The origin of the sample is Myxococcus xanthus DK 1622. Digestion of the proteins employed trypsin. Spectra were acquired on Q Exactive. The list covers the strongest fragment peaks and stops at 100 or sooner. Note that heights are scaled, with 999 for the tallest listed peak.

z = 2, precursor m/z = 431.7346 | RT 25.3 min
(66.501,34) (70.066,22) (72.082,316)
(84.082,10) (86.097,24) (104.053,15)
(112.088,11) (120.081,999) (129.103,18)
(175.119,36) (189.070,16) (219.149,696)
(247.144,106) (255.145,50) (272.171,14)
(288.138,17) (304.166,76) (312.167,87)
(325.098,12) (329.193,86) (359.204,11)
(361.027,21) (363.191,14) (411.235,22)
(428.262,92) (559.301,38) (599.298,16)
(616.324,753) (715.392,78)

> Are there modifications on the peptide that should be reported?
No modification to report.

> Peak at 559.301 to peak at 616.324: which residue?
With a residue mass of 57.021, glycine (G) matches the gap of 57.023.

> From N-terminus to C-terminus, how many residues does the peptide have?
Peptide length = 8 residues.

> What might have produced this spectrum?
FVGMVGPR (prob. 0.99)

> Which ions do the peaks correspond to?
mz,ion
175.119,y1
272.171,y2
329.193,y3
428.262,y4
559.301,y5
616.324,y6
715.392,y7
247.144,b2
304.166,b3
255.145,y2-NH3
312.167,y3-NH3
411.235,y4-NH3
599.298,y6-NH3
219.149,a2
189.070,int GM
288.138,int VGM
70.066,Imm-P
72.082,Imm-V
104.053,Imm-M
112.088,Imm-R-NH3
120.081,Imm-F

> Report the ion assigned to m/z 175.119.
The peak at m/z 175.119 is the ion y1, which here means the last residue (R), charge 1+.

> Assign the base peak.
The ion Imm-F accounts for m/z 120.081: the immonium ion of phenylalanine.